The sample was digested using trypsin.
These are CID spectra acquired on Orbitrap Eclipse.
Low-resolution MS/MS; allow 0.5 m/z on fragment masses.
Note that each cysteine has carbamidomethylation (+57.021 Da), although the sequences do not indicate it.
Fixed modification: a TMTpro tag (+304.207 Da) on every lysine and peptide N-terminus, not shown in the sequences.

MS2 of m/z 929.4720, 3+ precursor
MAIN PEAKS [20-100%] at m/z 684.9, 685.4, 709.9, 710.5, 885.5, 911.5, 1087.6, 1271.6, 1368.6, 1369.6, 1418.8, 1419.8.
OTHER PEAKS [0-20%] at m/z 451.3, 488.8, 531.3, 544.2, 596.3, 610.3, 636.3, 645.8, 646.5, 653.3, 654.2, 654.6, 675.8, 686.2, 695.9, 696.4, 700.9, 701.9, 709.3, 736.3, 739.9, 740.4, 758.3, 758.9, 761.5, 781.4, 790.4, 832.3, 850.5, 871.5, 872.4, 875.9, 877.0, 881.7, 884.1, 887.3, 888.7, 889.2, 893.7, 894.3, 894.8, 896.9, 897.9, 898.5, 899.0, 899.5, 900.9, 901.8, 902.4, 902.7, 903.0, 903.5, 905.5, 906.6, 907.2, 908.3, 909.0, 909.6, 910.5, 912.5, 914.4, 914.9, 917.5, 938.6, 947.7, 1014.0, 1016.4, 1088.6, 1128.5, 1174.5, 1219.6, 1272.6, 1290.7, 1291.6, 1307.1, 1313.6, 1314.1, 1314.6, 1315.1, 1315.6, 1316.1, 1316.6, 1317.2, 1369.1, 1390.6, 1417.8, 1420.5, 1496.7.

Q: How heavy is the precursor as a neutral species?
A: 2785.394 Da, calculated as (m/z − 1.00728) × 3.

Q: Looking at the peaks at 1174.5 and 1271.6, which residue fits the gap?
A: Here the gap is 97.1, a match for proline (P) with its residue mass of 97.1.

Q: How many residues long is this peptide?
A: 24 amino acid residues.

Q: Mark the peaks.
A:
531.3: y5
832.3: y8
1087.6: y11
1174.5: y12
1271.6: y13
636.3: y13²⁺
1368.6: y14
684.9: y14²⁺
1496.7: y15
790.4: b4
1219.6: b8
610.3: b8²⁺
1290.7: b9
645.8: b9²⁺
1418.8: b10
709.9: b10²⁺
758.3: b11²⁺
850.5: b13²⁺
885.5: y9-H2O
1088.6: y11 isotope
1291.6: b9 isotope
1419.8: b10 isotope

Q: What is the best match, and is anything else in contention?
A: SRELGEGWAQPPSPSAATEASTPR (prob. 99%)

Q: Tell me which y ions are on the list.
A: y5, y8, y11, y12, y13, y14 and y15.

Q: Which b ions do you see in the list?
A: b4, b8, b9, b10, b11 and b13.